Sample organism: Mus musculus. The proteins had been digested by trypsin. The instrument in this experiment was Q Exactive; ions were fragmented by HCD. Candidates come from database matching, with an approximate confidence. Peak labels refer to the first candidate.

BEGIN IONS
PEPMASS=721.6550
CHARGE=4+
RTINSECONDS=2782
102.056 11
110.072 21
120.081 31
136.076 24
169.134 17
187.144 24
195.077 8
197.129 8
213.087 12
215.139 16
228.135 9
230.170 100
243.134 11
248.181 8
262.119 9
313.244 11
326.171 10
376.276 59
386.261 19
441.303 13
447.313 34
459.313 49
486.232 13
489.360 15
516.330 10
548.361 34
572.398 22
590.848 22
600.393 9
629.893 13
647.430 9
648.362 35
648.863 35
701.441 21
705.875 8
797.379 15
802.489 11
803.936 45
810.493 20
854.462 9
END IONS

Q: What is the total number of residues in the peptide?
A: 21 amino acid residues.

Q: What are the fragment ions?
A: immonium E (102.06) | immonium F (120.08) | immonium Y (136.08) | PV-CO internal (169.13) | TL-CO internal (187.14) | PV internal (197.13) | TL internal (215.14) | LN internal (228.14) | intact tag (230.17) | IE internal (243.13) | NF internal (262.12) | y1 (376.28) | b2-H2O (441.30) | y2 (447.31) | b2 (459.31) | VDDR internal (486.23) | y3 (548.36) | b3 (572.40) | y8++ (590.85) | K[TMT6plex]IE internal (600.39) | y4 (647.43) | y9++ (648.36) | y9++ 13C (648.86) | b4 (701.44) | y10++ (705.88) | b5 (802.49) | y12++ (803.94) | y5 (810.49) | y13++ (854.46)

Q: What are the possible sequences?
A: TK[TMT6plex]IETLNFTPVDDRVDYVTAK[TMT6plex] (99%)